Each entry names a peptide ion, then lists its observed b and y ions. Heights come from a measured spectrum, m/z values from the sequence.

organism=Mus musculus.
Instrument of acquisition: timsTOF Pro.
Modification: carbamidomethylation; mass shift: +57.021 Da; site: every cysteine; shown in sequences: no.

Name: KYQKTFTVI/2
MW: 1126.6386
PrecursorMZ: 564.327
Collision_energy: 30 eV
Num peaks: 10
332.22 650 y3
420.22 999 b3
548.32 566 b4
649.37 939 b5
708.43 819 y6
796.44 602 b6
836.49 470 y7
897.48 686 b7
996.55 674 b8
999.55 493 y8

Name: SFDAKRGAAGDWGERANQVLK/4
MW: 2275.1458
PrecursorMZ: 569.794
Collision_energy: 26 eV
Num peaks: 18
350.13 105 b3
359.27 311 y3
417.22 363 b8²⁺
421.17 344 b4
479.28 349 y8²⁺
487.32 368 y4
507.79 253 y9²⁺
538.76 999 b11²⁺
600.83 970 y10²⁺
601.37 244 y5
672.40 201 y6
686.85 258 y12²⁺
722.37 129 y13²⁺
786.40 272 y15²⁺
895.42 401 b17²⁺
959.45 368 b18²⁺
961.48 139 b10
1008.99 464 b19²⁺

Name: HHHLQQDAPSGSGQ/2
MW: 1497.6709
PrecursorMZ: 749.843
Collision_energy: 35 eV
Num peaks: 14
348.15 470 y4
412.18 445 b3
435.18 437 y5
525.27 403 b4
532.24 487 y6
603.27 428 y7
653.33 495 b5
718.30 353 y8
781.39 470 b6
846.36 336 y9
896.41 520 b7
967.45 999 b8
974.42 378 y10
1064.50 118 b9

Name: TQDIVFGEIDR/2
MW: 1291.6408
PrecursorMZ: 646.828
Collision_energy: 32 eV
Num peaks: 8
345.14 999 b3
458.22 635 b4
557.29 593 b5
589.29 94 y5
736.36 677 y6
835.43 541 y7
948.51 458 y8
1063.54 624 y9